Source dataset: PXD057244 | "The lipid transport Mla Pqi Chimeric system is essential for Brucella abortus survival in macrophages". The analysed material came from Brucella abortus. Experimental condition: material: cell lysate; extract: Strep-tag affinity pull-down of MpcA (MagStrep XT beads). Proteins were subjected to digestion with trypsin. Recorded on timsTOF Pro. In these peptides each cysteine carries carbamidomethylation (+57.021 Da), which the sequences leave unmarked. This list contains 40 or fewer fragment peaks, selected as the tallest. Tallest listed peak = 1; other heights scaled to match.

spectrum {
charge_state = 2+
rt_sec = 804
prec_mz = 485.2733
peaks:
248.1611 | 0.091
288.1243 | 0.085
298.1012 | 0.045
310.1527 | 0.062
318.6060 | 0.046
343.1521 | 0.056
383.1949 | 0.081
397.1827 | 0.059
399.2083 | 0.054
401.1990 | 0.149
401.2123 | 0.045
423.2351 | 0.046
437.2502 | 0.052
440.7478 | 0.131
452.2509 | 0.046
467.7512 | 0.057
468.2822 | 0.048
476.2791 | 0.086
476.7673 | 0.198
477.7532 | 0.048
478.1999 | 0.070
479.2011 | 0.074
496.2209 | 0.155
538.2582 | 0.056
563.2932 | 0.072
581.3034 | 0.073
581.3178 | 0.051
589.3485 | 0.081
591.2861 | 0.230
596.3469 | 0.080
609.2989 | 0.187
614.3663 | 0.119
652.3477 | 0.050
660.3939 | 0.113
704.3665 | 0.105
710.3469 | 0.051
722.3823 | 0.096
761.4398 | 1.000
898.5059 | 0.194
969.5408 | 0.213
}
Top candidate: AHTADLITK 99%
PTMs: none
Elemental formula: C42H72N12O14
Calculated monoisotopic mass: 968.5291 Da
Matched intensity: 66%
Cleavages seen: 7 of 8
Organism: Brucella abortus
Neutral mass: 968.532 Da
Identified fragments: 248.1611 y2+; 310.1527 b3+; 440.7478 y8-H2O++; 476.7673 p-NH3++; 478.1999 b5-H2O+; 496.2209 b5+; 581.3034 a6+; 589.3485 y5+; 591.2861 b6-H2O+; 609.2989 b6+; 660.3939 y6+; 704.3665 b7-H2O+; 722.3823 b7+; 761.4398 y7+; 898.5059 y8+; 969.5408 p+